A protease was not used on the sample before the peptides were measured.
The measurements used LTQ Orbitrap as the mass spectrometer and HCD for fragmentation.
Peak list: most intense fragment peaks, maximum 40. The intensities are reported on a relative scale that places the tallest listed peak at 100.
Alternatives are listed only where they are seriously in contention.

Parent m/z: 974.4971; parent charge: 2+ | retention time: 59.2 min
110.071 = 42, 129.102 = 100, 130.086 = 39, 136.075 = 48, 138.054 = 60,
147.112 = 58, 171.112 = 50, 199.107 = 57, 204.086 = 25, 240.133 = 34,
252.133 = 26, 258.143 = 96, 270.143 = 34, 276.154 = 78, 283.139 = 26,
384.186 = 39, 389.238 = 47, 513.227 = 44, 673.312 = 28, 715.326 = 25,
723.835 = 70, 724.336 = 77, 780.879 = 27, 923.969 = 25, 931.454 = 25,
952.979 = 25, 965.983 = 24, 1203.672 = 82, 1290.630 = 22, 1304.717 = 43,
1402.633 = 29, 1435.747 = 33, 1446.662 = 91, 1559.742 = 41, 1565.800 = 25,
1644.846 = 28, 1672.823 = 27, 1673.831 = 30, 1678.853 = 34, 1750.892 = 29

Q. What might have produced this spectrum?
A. TPANEMTPTRFAEIIEK
Estimated probability: 99%

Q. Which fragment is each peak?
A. 129.102 -> y1-18, 130.086 -> y1-17, 147.112 -> y1, 171.112 -> a2, 199.107 -> b2, 252.133 -> b3-18, 258.143 -> y2-18, 270.143 -> b3, 276.154 -> y2, 283.139 -> int. PAN, 384.186 -> b4, 389.238 -> y3, 513.227 -> b5, 715.326 -> b13-17^2, 723.835 -> b13^2, 724.336 -> b13^2 isotope, 923.969 -> y16^2, 965.983 -> precursor-17^2, 1203.672 -> y10, 1304.717 -> y11, 1435.747 -> y12, 1446.662 -> b13, 1559.742 -> b14, 1672.823 -> b15, 1673.831 -> b15 isotope, 1678.853 -> y14

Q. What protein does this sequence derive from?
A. Cytosol aminopeptidase (LAP3, P28838), residues 205 to 221.

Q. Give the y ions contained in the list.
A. y1, y2, y3, y10, y11, y12, y14 and y16.